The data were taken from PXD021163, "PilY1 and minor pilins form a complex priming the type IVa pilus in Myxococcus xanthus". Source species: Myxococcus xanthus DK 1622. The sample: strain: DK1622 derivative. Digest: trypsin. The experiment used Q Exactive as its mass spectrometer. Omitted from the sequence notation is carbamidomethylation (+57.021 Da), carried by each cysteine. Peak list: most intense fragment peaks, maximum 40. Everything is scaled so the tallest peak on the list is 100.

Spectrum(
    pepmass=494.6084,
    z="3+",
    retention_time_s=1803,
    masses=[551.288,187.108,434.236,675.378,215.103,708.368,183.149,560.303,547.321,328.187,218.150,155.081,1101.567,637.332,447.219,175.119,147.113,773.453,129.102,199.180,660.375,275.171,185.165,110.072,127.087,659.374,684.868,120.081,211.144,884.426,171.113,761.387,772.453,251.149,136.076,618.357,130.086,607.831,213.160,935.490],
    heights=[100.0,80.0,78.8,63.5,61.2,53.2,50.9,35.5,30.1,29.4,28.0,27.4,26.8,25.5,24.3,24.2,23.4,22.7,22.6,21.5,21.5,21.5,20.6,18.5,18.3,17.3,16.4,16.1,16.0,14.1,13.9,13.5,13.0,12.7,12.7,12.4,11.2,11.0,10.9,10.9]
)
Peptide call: HLEVTGAVGALGTTR
P(correct): 99%
Runners-up: none
Mods: none; Matched intensity: 29%; Bonds covered: 8 of 14; From protein: TonB-dependent receptor (MXAN_0518, Q1DEY6); Stretches of unproven order: H1-L2, E3-G6, G12-T14
Peak assignments: 110.072 (Imm-H); 175.119 (y1); 251.149 (b2); 434.236 (y4); 547.321 (y5); 618.357 (y6); 637.332 (b6); 675.378 (y7); 708.368 (b7); 935.490 (b10)
Likely also present: DVLVIGDGAK, 2+, precursor 493.78. Ions: 147.113 (y1); 215.103 (b2); 218.150 (y2); 275.171 (y3); 328.187 (b3); 447.219 (y5); 560.303 (y6); 659.374 (y7); 772.453 (y8)